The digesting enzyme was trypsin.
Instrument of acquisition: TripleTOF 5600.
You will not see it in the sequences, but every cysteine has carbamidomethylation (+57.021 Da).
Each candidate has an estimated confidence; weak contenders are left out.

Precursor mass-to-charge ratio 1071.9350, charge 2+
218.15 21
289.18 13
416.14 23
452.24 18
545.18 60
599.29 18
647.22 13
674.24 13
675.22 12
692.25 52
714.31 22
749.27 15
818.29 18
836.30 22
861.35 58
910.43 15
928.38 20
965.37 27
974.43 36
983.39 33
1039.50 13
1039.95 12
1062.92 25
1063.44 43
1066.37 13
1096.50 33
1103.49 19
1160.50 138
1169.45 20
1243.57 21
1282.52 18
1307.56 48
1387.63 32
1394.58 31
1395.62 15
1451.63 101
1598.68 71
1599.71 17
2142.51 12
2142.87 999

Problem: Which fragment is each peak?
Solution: y2 218.15 | y3 289.18 | b4 416.14 | y4 452.24 | b5 545.18 | y5 599.29 | b6-H2O 674.24 | b6-NH3 675.22 | b6 692.25 | y6 714.31 | b7 749.27 | b8-H2O 818.29 | b8 836.30 | y7 861.35 | y8-CH4SO 910.43 | y16^2 928.38 | b9-H2O 965.37 | y8 974.43 | b9 983.39 | prec-H2O^2 1062.92 | prec-NH3^2 1063.44 | y10-CH4SO 1096.50 | y9 1103.49 | y10 1160.50 | b11 1169.45 | y11-CH4SO 1243.57 | b12 1282.52 | y11 1307.56 | y13-CH4SO 1387.63 | y12 1394.58 | y13 1451.63 | y14 1598.68 | prec 2142.87

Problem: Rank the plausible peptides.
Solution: DGDQEFGSFGEIM[+15.9949]DM[+15.9949]YAAK (99%)